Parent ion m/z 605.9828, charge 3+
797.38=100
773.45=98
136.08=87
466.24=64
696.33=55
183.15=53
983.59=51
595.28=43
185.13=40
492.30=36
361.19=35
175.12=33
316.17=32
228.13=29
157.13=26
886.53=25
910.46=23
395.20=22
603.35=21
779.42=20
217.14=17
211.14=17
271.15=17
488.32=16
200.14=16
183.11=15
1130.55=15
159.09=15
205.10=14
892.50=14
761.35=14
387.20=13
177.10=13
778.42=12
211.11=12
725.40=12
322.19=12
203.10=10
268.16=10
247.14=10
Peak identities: {"175.12": "y1", "395.20": "y3", "466.24": "y4", "595.28": "y5", "696.33": "y6", "797.38": "y7", "910.46": "y8", "1130.55": "y10", "185.13": "b2", "268.16": "b3-CH4SO", "725.40": "b8-H2O", "157.13": "a2", "203.10": "internal TT", "228.13": "internal VAG", "136.08": "imm(Y)"}
Proposed peptide: IAM(+15.99)LAVAGYLTTEAGYR
Estimated confidence: secure, 99%
Alternatives: none close
Modified residues: oxidation on M3
Formula: C81H130N20O25S
Calculated monoisotopic mass: 1814.9237 Da
Error: +1.6 ppm
Intensity explained: 49%
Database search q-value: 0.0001
Precursor neutral mass: 1814.927 Da
Order not fixed by the main ion series: I1-A2, M3-A7, G8-Y9, G15-Y16

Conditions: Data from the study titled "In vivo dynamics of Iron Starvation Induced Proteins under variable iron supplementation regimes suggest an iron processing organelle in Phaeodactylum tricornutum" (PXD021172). Taxon: Phaeodactylum tricornutum. Conditions of this sample: material: cells. The protein sample was treated with trypsin for digestion. Instrument: Q Exactive Plus.